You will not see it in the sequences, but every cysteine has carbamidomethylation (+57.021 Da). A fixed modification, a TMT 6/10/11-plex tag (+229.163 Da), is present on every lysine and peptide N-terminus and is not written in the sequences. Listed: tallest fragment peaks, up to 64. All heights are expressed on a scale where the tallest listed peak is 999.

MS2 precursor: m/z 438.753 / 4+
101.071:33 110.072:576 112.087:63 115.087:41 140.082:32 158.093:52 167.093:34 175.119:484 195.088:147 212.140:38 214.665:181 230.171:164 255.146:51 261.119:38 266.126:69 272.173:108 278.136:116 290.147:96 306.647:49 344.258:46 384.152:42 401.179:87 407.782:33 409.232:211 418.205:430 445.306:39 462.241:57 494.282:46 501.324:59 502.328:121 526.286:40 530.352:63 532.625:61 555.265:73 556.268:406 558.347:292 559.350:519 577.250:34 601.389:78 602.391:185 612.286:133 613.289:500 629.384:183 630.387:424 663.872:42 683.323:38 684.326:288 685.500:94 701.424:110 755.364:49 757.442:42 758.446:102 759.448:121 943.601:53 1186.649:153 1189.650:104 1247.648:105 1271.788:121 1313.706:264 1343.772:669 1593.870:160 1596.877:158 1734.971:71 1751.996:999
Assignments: 175.12 (y1), 272.17 (y2), 409.23 (y3), 407.78 (b3 2+), 943.60 (b4), 1343.77 (b7), 494.28 (b8 3+), 158.09 (y1-NH3), 255.15 (y2-NH3), 663.87 (b7-NH3 2+), 1752.00 (p), 401.18 (int RED), 101.07 (immonium Q), 110.07 (immonium H), 112.09 (immonium R-NH3), 230.17 (whole tag)
Suggested sequence: VKQEREDHPR (high, 99%)
Molecular formula: C69[13C]8H128N22[15N]2O22 | Monoisotopic mass: 1750.9844 Da | Share of listed intensity explained: 36% | Cleavages seen: 5 of 9 | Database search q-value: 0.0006 | Protein's organism: Homo sapiens | Order taken from the database: V1-Q3, R5-D7

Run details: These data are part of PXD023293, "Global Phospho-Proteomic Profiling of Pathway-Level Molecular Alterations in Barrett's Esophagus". Derived from Homo sapiens. Sample conditions: material: esophageal biopsy; multiplexed: Barrett's esophagus, paired adjacent normal and non-Barrett's control biopsies. Proteins were subjected to digestion with trypsin. What were the spectra measured on? Q Exactive HF-X. These are deconvoluted peaks, so an ion of higher charge, the precursor included, can appear at its 1+ m/z.